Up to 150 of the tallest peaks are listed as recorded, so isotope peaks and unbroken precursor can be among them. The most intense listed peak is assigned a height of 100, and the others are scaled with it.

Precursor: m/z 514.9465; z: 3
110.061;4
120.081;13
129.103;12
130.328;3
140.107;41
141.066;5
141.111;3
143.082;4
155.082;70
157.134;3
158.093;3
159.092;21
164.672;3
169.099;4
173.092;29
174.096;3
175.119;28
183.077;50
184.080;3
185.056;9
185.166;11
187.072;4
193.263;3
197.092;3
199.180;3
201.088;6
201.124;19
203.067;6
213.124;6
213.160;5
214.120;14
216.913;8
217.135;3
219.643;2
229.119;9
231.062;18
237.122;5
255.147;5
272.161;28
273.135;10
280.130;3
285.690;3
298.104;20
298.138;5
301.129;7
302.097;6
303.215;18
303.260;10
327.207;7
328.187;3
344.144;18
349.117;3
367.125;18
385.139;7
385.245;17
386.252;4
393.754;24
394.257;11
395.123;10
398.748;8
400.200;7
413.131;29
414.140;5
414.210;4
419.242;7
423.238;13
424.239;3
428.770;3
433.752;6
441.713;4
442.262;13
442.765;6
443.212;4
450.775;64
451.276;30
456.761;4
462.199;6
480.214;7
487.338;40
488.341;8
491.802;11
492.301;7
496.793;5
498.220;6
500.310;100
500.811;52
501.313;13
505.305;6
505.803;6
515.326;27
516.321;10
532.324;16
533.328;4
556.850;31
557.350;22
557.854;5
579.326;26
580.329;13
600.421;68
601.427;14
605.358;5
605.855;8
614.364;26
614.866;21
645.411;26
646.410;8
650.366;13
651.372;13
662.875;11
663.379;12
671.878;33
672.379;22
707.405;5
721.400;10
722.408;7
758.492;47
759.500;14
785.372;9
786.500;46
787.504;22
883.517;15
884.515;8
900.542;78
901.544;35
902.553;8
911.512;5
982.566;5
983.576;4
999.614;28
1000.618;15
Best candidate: EADDIVNWLK[Propionyl]KR [good]
Theoretical neutral mass: 1541.8202 Da | Mass error: -1.6 ppm | Source protein: Protein disulfide-isomerase (P4HB, P07237) | Location: 121-132 | Protein's organism: Homo sapiens | Residues the ladder does not order: none
Peak assignments:
- y1-NH3, 158.093
- imm(W), 159.092
- a2, 173.092
- a2 isotope, 174.096
- y1, 175.119
- b2-H2O, 183.077
- b2-H2O isotope, 184.080
- int. IV-CO, 185.166
- int. AD, 187.072
- b2, 201.088
- int. DI-CO, 201.124
- int. DD-CO, 203.067
- int. IV, 213.160
- int. VN, 214.120
- int. DI, 229.119
- int. DD, 231.062
- int. NW-CO, 273.135
- b3-H2O, 298.104
- int. NW, 301.129
- int. ADD, 302.097
- y2, 303.215
- int. DIV, 328.187
- int. DDI, 344.144
- y5-NH3++, 385.245
- y5++, 393.754
- y5++ isotope, 394.257
- int. VNW, 400.200
- b4-H2O, 413.131
- y6-NH3++, 442.262
- y6-NH3++ isotope, 442.765
- int. DDIV, 443.212
- y6++, 450.775
- y6++ isotope, 451.276
- y3, 487.338
- y3 isotope, 488.341
- y7-NH3++, 491.802
- y7-NH3++ isotope, 492.301
- y7++, 500.310
- y7++ isotope, 500.811
- y7++ 2nd isotope, 501.313
- y8++, 556.850
- y8++ isotope, 557.350
- y8++ 2nd isotope, 557.854
- y4, 600.421
- y4 isotope, 601.427
- y9-H2O++, 605.358
- y9-NH3++, 605.855
- y9++, 614.364
- y9++ isotope, 614.866
- y10-H2O++, 662.875
- y10-H2O++ isotope, 663.379
- y10++, 671.878
- y10++ isotope, 672.379
- y11++, 707.405
- y5, 786.500
- y5 isotope, 787.504
- y6-NH3, 883.517
- y6-NH3 isotope, 884.515
- y6, 900.542
- y6 isotope, 901.544
- y6 2nd isotope, 902.553
- y7, 999.614
- y7 isotope, 1000.618

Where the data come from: Species of origin: Homo sapiens. The sample: strain: U2OS; material: cells (histone gel bands from total extract). The sample was digested using trypsin. MS2 spectra: HCD, acquired on Q Exactive HF.